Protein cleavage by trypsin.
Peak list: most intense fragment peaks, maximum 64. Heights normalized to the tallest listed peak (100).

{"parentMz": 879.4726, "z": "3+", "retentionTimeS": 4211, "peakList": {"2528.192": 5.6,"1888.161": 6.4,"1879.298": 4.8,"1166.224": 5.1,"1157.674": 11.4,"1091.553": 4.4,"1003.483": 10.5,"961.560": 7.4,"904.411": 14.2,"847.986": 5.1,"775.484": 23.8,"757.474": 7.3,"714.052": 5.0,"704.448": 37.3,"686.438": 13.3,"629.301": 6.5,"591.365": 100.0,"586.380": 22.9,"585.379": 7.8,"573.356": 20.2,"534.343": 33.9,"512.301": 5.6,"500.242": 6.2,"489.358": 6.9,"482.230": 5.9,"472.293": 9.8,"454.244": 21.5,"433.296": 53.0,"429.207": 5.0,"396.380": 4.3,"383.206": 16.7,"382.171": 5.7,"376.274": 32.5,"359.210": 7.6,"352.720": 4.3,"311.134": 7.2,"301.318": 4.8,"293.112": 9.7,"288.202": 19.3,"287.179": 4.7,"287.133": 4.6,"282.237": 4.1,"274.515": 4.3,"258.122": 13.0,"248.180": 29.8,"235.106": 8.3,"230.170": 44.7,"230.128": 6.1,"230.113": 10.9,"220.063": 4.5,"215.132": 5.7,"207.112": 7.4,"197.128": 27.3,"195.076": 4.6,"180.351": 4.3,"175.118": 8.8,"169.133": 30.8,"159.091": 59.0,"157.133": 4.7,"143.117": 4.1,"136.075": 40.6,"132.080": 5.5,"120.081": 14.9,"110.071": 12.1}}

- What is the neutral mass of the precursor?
  It is 2635.396 Da, since (m/z − 1.00728) × 3 gives that value.

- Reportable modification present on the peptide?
  Yes, modified as follows: a TMT 6/10/11-plex tag on K24.

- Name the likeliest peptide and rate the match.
  TQGAAAFEGAVIAYEPVWAIGTGK(+229.16) - very strong

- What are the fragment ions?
  376.274 y1 +K(+229.16), 433.296 y2 +G, 534.343 y3 +T, 591.365 y4 +G, 704.448 y5 +I, 775.484 y6 +A, 961.560 y7 +W, 1157.674 y9 +PV, 230.113 b2 +TQ, 287.133 b3 +G, 429.207 b5 +AA, 500.242 b6 +A, 904.411 b10, 1003.483 b11 +V, 573.356 y4-H2O, 287.179 y4-H2O++, 686.438 y5-H2O, 757.474 y6-H2O, 482.230 b6-H2O, 629.301 b7-H2O, 169.133 int(PV-CO), 197.128 int(PV), 207.112 int(AY-CO), 230.128 int(WA-CO), 235.106 int(AY), 258.122 int(WA), 293.112 int(YE), 383.206 int(PVW), 454.244 int(PVWA), 120.081 immonium F, 136.075 immonium Y, 159.091 immonium W, 230.170 tag ion

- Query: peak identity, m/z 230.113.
  At m/z 230.113: b2, corresponding to the first 2 residues (TQ), charge 1+.

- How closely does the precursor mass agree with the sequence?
  Compared with the calculated m/z (879.4689), the error amounts to +4.2 ppm.

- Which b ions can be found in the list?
  b2, b3, b5, b6, b10 and b11.

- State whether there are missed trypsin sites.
  Missed cleavages: none.